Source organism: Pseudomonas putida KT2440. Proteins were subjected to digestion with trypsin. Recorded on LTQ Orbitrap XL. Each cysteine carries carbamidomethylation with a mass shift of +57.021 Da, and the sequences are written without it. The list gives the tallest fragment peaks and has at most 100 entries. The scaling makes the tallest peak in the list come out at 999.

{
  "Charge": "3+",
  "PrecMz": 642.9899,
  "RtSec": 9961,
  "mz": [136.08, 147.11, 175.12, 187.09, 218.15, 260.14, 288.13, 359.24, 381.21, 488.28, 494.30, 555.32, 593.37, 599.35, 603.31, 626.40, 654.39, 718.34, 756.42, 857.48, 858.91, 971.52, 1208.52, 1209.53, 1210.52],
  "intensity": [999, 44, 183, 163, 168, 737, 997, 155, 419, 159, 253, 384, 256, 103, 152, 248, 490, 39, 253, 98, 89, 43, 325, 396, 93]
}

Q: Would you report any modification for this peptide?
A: No.

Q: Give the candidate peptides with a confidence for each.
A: TWITNGPDANTYVIYAK
Posterior probability: 0.99
Alternative assignments: none

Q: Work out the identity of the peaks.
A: 136.08 is immonium Y; 147.11 is y1; 218.15 is y2; 260.14 is a2; 288.13 is b2; 381.21 is y3; 494.30 is y4; 593.37 is y5; 756.42 is y6; 857.48 is y7; 971.52 is y8

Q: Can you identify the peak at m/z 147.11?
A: Peak m/z 147.11 -> y1: the last residue (K), charge 1+.

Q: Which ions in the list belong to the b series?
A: b2.